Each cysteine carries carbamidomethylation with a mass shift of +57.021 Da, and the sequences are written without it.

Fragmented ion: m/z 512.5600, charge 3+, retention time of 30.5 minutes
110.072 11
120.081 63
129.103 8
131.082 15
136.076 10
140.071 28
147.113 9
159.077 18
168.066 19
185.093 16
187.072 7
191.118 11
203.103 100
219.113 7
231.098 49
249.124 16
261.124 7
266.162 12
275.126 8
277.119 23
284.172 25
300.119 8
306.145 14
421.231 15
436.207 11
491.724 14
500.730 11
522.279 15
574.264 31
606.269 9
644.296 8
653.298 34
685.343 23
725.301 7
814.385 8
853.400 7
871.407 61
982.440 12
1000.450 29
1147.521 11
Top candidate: TESAFEGEYTHHK
Estimated confidence: 90%
Precursor mass error: -6.9 ppm | Explained intensity: 89% | Bond coverage: 10 of 12 | From protein: Methionine-R-sulfoxide reductase B3 (MSRB3, Q8IXL7) | Position in protein: 67-79 | Species: Homo sapiens | Measured neutral mass: 1534.658 Da | Stretches of unproven order: T1-E2, S3-A4
Labelled peaks: imm H at 110.072; imm F at 120.081; y1-H2O at 129.103; internal SA-CO at 131.082; imm Y at 136.076; y1 at 147.113; internal SA at 159.077; internal EG at 187.072; internal AF-CO at 191.118; a2 at 203.103; internal AF at 219.113; b2 at 231.098; internal FE-CO at 249.124; y2-H2O at 266.162; internal HH at 275.126; internal FE at 277.119; y2 at 284.172; b3-H2O at 300.119; internal SAF at 306.145; y3 at 421.231; y7 2+ at 436.207; y8-H2O 2+ at 491.724; y8 2+ at 500.730; y4 at 522.279; y9 2+ at 574.264; y11-H2O 2+ at 644.296; y11 2+ at 653.298; y5 at 685.343; y6 at 814.385; y7-H2O at 853.400; y7 at 871.407; y8-H2O at 982.440; y8 at 1000.450; y9 at 1147.521

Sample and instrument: organism=Homo sapiens. Peptide fragmentation: HCD.